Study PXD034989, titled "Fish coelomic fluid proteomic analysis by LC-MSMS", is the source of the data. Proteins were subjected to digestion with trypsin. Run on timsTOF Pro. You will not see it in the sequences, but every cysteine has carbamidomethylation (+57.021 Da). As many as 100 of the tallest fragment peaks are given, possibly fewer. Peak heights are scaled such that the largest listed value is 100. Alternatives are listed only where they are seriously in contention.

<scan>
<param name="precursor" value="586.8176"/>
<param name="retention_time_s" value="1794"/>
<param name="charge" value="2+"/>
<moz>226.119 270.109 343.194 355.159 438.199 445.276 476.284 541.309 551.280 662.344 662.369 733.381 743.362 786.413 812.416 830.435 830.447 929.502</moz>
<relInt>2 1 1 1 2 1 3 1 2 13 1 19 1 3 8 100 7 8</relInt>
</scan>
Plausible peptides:
1. GSVVPAGETISR	0.90
Mods: none
Molecular formula: C49H85N15O18
Monoisotopic mass: 1171.6197 Da
Explained intensity: 89%
Backbone bonds with an ion: 5 of 11
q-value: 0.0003
Observed mass: 1171.621 Da
Fragment ions:
830.435	y8
733.381	y7
662.344	y6
812.416	y8-18
929.502	y9
476.284	y4
226.119	b3-18
343.194	b4
355.159	internal PAGE